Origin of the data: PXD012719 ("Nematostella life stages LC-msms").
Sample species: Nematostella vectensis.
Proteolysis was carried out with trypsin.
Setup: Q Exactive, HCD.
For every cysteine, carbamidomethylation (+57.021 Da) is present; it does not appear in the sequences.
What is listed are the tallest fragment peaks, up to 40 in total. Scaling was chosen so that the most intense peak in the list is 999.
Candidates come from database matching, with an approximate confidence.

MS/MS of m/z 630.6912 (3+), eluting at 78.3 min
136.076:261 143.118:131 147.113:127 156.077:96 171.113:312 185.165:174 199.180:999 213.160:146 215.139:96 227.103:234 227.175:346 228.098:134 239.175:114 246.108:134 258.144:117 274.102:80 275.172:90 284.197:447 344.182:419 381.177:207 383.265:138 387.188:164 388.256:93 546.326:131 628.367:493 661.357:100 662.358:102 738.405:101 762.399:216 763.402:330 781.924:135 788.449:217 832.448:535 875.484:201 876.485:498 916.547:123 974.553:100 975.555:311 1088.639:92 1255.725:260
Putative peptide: IITSGYPEIKGETILQK
Reliability: 99%
Mods: none | Calculated mass: 1889.0510 Da | Mass error: +0.4 ppm | Observed mass: 1889.052 Da
Peak annotations: a2 199.180, y15 2+ 832.448, y11 2+ 628.367, internal ETI 344.182, b2 227.175, imm Y 136.076, y11 1255.725, internal PE 227.103, y7 788.449, y14 2+ 781.924, internal TSG-H2O 228.098, internal TSG 246.108, y1 147.113, y8 916.547, y2-NH3 258.144, y13 2+ 738.405, internal IT 215.139, y3 388.256, y2 275.172
Probable second peptide in the scan: VALVLTDGIQTK, charge 2, m/z 629.38; its peaks: b2 171.113, b3 284.197, b4 383.265, y5 546.326, y7 762.399, y8 875.484, y9 974.553